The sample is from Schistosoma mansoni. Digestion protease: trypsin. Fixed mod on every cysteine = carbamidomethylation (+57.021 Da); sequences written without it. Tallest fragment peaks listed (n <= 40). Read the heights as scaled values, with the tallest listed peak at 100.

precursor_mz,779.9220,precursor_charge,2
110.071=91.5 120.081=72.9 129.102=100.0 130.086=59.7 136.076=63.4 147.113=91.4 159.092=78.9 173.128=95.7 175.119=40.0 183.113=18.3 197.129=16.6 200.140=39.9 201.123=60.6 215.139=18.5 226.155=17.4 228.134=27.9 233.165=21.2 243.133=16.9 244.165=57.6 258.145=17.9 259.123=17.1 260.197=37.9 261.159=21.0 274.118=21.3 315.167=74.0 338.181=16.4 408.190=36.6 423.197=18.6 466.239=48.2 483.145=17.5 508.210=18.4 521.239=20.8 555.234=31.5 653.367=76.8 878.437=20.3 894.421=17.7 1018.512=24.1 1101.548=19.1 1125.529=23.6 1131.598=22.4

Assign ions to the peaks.
147.11 (y1) | 653.37 (y5) | 1018.51 (y8) | 1131.60 (y9) | 201.12 (b2) | 315.17 (b3) | 129.10 (y1-H2O) | 130.09 (y1-NH3) | 183.11 (b2-H2O) | 173.13 (a2) | 200.14 (LN-CO internal) | 228.13 (LN internal) | 408.19 (PYF internal) | 110.07 (imm(H)) | 120.08 (imm(F)) | 136.08 (imm(Y))

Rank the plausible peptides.
SLNILNNHPYFVK (confidence 99%)

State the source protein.
Thioredoxin_16 domain-containing protein (A0A3Q0KFR7), residues 331 to 343.

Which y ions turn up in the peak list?
y1, y5, y8 and y9.

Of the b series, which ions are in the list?
b2 and b3.